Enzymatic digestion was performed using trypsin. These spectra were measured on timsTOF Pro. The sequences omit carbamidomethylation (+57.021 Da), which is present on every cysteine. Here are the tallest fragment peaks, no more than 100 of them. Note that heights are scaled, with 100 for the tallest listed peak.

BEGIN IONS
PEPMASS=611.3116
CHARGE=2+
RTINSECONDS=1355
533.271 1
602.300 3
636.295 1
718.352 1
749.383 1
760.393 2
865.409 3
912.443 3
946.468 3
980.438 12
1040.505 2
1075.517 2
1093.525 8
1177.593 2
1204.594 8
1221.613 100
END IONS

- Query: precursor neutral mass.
  1220.609 Da, from (m/z − 1.00728) × 2.

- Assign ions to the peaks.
    533.271 y4
  602.300 parent-H2O 2+
  718.352 y6
  760.393 b7
  865.409 y7
  946.468 b8
  980.438 y8
  1075.517 b9
  1093.525 y9
  1221.613 parent

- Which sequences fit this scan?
  KIDFNAAWEK (99%)

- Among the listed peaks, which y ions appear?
  y4, y6, y7, y8 and y9.

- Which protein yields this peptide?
  Uricase (PDIGIT_LOCUS13521, A0A9W4UQQ3), residues 200 to 209.